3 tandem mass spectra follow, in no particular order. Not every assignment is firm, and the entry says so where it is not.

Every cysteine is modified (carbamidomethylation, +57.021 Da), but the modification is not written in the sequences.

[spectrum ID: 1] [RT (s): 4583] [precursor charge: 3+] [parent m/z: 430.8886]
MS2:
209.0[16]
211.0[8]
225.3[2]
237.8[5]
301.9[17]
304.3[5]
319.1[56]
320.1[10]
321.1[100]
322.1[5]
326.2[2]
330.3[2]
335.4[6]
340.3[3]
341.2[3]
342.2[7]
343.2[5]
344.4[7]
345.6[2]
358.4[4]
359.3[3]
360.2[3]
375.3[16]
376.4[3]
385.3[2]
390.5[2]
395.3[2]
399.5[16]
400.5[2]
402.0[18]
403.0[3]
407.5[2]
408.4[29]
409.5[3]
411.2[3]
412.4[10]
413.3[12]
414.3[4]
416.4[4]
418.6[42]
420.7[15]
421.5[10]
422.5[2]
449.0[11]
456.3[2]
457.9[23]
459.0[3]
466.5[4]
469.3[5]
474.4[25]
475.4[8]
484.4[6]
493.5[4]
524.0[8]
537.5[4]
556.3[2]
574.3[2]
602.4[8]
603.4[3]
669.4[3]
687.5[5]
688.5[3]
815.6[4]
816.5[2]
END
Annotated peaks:
y4	474.4
b2 +[Acetyl]-M[Oxidation]E	319.1
b4 +RV	574.3
y4-H2O	456.3
b4-H2O	556.3
Putative IDs:
#1 [Acetyl]-M[Oxidation]ERVNETVVR: 0.85
Molecular formula: C52H91N17O19S; Share of listed intensity explained: 14%; From protein: Olfactory receptor 10K2 (OR10K2, Q6IF99); Protein positions: 1-10

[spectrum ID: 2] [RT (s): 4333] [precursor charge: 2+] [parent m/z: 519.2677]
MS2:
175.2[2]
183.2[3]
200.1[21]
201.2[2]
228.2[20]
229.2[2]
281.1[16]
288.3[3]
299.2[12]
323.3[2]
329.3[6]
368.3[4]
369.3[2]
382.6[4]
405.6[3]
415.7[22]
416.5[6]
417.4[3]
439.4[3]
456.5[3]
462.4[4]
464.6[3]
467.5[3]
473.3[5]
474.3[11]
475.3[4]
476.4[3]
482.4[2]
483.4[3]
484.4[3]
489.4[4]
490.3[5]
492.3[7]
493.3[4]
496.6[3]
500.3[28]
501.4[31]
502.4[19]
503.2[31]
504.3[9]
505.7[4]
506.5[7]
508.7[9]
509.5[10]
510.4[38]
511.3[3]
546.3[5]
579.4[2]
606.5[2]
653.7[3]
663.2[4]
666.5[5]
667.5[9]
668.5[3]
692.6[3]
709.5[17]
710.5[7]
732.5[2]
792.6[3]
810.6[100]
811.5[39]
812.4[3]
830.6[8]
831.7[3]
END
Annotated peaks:
y1 +R	175.2
y2 +L	288.3
y4 +EE	546.3
y5 +Y	709.5
y6 +T	810.6
b2 +NI	228.2
b3 +T	329.3
b4 +Y	492.3
b4-H2O	474.3
b6-H2O	732.5
a2	200.1
precursor-H2O^2	510.4
y5 13C	710.5
y6 13C	811.5
Putative IDs:
#1 NITYEELR: 0.98
Molecular formula: C45H72N12O16; Share of listed intensity explained: 46%; From protein: OCIA domain-containing protein 1 (OCIAD1, Q9NX40); Protein positions: 196-203

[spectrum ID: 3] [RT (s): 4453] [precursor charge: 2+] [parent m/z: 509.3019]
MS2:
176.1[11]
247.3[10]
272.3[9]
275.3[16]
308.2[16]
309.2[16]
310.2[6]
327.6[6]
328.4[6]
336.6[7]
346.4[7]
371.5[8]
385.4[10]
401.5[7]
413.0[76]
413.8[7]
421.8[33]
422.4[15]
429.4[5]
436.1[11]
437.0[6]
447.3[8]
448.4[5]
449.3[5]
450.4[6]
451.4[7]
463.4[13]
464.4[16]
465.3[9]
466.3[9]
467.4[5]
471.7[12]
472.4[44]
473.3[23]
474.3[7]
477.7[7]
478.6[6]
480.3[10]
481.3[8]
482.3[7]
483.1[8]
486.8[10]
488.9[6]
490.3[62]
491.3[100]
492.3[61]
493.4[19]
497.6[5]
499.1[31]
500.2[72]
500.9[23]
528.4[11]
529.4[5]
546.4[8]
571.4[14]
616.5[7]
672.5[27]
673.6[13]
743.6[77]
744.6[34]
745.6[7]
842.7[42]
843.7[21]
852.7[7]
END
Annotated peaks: nothing assigned
Putative IDs: no confident match

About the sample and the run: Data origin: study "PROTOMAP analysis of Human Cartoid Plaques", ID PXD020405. In terms of species, the sample is from Homo sapiens. The enzyme used for digestion was trypsin. Fragmented using CID. Fragment m/z values are accurate only to about 0.5.